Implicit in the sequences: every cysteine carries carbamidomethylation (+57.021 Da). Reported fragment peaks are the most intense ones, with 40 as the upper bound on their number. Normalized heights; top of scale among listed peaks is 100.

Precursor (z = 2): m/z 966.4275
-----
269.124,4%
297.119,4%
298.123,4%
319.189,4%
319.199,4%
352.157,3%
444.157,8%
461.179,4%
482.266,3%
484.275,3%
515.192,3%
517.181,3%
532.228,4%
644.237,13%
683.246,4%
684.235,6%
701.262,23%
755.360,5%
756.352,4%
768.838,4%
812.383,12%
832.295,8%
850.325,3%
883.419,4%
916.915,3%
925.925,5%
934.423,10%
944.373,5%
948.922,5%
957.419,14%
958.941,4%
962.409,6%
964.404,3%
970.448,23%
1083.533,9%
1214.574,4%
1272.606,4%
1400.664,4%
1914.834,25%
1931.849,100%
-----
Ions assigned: 319.199 is y3, 482.266 is y4, 755.360 is y7, 812.383 is y8, 883.419 is y9, 970.448 is y10, 1083.533 is y11, 1214.574 is y12, 461.179 is b4, 532.228 is b5, 962.409 is b9, 297.119 is b3-NH3, 444.157 is b4-NH3, 515.192 is b5-NH3, 644.237 is b6-NH3, 701.262 is b7-NH3, 832.295 is b8-NH3, 957.419 is p-H2O++, 1931.849 is p
Peptide matches:
1) QGQM(ox)AEGMLSAGGTDYTAK | confident, 99%
Modified residues: oxidation on M4 | Calculated monoisotopic mass: 1930.8401 Da | Precursor mass error: +0.2 ppm | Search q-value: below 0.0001 | Organism: Caulobacter vibrioides | Measured neutral mass: 1930.840 Da | Stretches of unproven order: Q1-M4, E6-G7, G13-D15, T17-K19

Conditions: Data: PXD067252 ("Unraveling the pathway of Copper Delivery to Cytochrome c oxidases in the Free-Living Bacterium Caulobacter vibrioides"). This one is from Caulobacter vibrioides NA1000. Experimental condition: strain: NA1000; material: whole cells. The proteins underwent trypsin digestion. Instrument of acquisition: timsTOF Pro.